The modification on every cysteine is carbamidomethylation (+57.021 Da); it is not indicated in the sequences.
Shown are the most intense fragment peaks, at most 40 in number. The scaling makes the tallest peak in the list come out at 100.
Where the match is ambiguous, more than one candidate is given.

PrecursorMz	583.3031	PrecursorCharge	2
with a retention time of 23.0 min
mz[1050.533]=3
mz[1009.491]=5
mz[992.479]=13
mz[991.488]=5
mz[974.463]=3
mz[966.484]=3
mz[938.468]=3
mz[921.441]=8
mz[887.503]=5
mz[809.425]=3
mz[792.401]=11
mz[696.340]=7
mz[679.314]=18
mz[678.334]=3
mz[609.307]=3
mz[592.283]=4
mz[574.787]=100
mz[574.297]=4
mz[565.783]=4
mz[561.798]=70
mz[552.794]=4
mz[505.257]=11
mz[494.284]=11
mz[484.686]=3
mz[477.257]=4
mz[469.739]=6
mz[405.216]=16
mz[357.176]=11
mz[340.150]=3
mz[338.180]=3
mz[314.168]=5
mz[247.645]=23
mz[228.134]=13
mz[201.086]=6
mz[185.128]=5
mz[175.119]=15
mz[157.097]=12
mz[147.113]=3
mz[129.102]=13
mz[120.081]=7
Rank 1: (+43.01)-LAELSDYRR (confident)
From protein: RNA-binding protein 14 (RBM14, Q96PK6) | Precursor neutral mass: 1164.592 Da | Order not shown by the fragments: Y7-R8
Marked peaks:
y1	175.119
y3	494.284
y4	609.307
y5	696.340
y6	809.425
y6^2+	405.216
y7	938.468
y7^2+	469.739
y8^2+	505.257
b1	157.097
b2	228.134
b3	357.176
b8	991.488
y3-NH3	477.257
y4-NH3	592.283
y5-H2O	678.334
y5-NH3	679.314
y6-NH3	792.401
y7-NH3	921.441
y8-NH3	992.479
b8-NH3	974.463
a1	129.102
parent-H2O^2+	574.297
parent-NH3^2+	574.787
int AE	201.086
int AEL	314.168

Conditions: Material from Homo sapiens was analysed. The protein sample was treated with trypsin for digestion. The technique used to fragment the peptides was HCD.